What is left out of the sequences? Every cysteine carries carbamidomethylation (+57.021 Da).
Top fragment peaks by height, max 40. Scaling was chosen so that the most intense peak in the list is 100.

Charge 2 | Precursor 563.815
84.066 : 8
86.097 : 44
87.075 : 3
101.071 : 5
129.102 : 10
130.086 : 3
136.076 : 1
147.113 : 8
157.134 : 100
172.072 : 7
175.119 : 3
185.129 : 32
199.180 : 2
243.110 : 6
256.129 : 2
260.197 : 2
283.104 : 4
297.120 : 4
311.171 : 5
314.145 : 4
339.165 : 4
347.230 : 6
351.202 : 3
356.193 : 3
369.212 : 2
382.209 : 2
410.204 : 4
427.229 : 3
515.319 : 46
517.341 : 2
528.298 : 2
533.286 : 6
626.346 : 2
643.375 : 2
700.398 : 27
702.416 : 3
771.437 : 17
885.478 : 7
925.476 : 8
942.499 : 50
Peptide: AIGNAGQPASIK
Certainty: very strong, 99%
Modified residues: none
Molecular formula: C48H83N15O16
Calculated mass: 1125.6142 Da
Cleavages seen: 10 of 11
Peak labels:
84.066 : 8 "unassigned"
86.097 : 44 "imm L/I"
87.075 : 3 "unassigned"
101.071 : 5 "imm Q"
129.102 : 10 "y(1)-18"
130.086 : 3 "y(1)-17"
136.076 : 1 "unassigned"
147.113 : 8 "y(1)"
157.134 : 100 "a(2)"
172.072 : 7 "internal GN"
175.119 : 3 "unassigned"
185.129 : 32 "b(2)"
199.180 : 2 "unassigned"
243.110 : 6 "internal GNA"
256.129 : 2 "internal PAS"
260.197 : 2 "y(2)"
283.104 : 4 "unassigned"
297.120 : 4 "unassigned"
311.171 : 5 "unassigned"
314.145 : 4 "unassigned"
339.165 : 4 "b(4)-17"
347.230 : 6 "y(3)"
351.202 : 3 "unassigned"
356.193 : 3 "b(4)"
369.212 : 2 "internal PASI"
382.209 : 2 "unassigned"
410.204 : 4 "b(5)-17"
427.229 : 3 "b(5)"
515.319 : 46 "y(5)"
517.341 : 2 "unassigned"
528.298 : 2 "y(11)^2+"
533.286 : 6 "unassigned"
626.346 : 2 "y(6)-17"
643.375 : 2 "y(6)"
700.398 : 27 "y(7)"
702.416 : 3 "unassigned"
771.437 : 17 "y(8)"
885.478 : 7 "y(9)"
925.476 : 8 "y(10)-17"
942.499 : 50 "y(10)"

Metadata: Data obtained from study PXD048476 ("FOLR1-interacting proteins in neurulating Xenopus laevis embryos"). The sample was prepared from Xenopus laevis. The study asks how folate receptor 1 (FOLR1) acts during neural tube formation beyond its role in folate transport. FOLR1 was immunoprecipitated from lysates of neurulating Xenopus laevis embryos, and the co-precipitated proteins were identified by LC-MS/MS. Control immunoprecipitations used anti-GFP antibody or normal rabbit IgG. Enzyme used for proteolysis: trypsin. MS used: Q Exactive.